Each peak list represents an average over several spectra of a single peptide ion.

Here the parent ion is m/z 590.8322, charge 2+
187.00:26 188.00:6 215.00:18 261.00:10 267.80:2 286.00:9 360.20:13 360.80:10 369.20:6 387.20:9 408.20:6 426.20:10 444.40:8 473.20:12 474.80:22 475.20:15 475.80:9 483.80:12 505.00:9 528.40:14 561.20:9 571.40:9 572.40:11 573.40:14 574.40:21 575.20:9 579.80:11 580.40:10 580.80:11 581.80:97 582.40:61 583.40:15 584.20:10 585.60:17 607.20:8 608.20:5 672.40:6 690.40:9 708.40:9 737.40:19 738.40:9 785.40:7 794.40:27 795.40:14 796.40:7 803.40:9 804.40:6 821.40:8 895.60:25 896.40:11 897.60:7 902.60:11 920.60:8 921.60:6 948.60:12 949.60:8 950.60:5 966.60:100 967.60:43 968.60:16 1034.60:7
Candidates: {"TIATGYTIVNK": "almost certain, 99%"}
Modified residues: none
Elemental formula: C53H89N13O17
Calculated monoisotopic mass: 1179.6499 Da
Share of listed intensity explained: 60%
Order not fixed by the main ion series: T1-I2
Assignments: 261.00 (y2), 360.20 (y3), 473.20 (y4), 574.40 (y5), 737.40 (y6), 794.40 (y7), 895.60 (y8), 966.60 (y9), 483.80 (y9++), 215.00 (b2), 286.00 (b3), 387.20 (b4), 444.40 (b5), 607.20 (b6), 708.40 (b7), 821.40 (b8), 920.60 (b9), 1034.60 (b10), 426.20 (b5-H2O), 690.40 (b7-H2O), 803.40 (b8-H2O), 902.60 (b9-H2O), 187.00 (a2), 581.80 (precursor-H2O++), 738.40 (y6 M+1), 795.40 (y7 M+1), 896.40 (y8 M+1), 967.60 (y9 M+1)

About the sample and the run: The sample was prepared from Danio rerio. Fragmentation used: CID. Fragment masses are of low resolution, good to about 0.5 m/z.